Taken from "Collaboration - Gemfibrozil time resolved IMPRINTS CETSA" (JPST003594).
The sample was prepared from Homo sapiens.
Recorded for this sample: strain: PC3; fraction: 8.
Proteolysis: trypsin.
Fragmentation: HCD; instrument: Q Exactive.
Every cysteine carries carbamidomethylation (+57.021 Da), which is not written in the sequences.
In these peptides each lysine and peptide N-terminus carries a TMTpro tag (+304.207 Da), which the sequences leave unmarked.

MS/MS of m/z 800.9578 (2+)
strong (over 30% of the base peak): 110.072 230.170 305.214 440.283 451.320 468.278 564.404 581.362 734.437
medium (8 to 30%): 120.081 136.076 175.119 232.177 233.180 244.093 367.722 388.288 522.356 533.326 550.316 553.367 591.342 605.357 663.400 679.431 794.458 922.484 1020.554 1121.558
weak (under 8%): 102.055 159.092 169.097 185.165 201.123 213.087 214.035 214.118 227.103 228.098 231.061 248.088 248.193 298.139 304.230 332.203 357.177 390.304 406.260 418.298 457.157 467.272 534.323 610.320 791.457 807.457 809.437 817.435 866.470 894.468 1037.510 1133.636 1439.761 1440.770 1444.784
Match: YLPEN[+0.9840]DLK [99%]
Mods: deamidation on N5; Chemical formula: C61[13C]14H119N11[15N]4O22; Calculated mass: 1599.9005 Da; Precursor error: +0.3 ppm; Protein match: Serine/threonine-protein phosphatase 6 catalytic subunit (PPP6C, O00743); Residues: 18-25; Residues the ladder does not order: P3-E4
Ions assigned: 102.055 imm E | 136.076 imm Y | 227.103 PE internal | 231.061 N[+0.9840]D internal | 305.214 tag ion | 440.283 a1 | 451.320 y1 | 457.157 PEN[+0.9840]D internal | 468.278 b1 | 553.367 a2 | 564.404 y2 | 581.362 b2 | 679.431 y3 | 794.458 y4 | 807.457 b4 | 922.484 b5 | 1020.554 y6 | 1037.510 b6 | 1133.636 y7